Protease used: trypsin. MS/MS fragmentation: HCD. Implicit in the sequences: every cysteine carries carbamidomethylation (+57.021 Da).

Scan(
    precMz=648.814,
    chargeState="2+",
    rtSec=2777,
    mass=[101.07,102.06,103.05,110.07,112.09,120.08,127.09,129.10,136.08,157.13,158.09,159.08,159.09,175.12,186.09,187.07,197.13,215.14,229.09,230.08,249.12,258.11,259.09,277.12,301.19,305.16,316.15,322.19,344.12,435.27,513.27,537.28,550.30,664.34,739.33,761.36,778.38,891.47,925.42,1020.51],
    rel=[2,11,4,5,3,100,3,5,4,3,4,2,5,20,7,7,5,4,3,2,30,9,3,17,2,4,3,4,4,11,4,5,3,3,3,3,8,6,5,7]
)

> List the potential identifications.
FEELNNDLFR, probability 99%

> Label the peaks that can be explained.
120.08 immonium F; 249.12 a2; 175.12 y1; 277.12 b2; 435.27 y3; 102.06 immonium E; 778.38 y6; 1020.51 y8; 891.47 y7; 305.16 y2-NH3; 158.09 y1-NH3; 322.19 y2; 344.12 NND internal; 550.30 y4; 112.09 immonium R-NH3; 664.34 y5; 229.09 NN internal; 761.36 y6-NH3; 230.08 ND internal
Another precursor seems to contribute: ADAIWSDFSQR (2+), giving 187.07 b2; 258.11 b3; 537.28 y4; 739.33 y6; 925.42 y7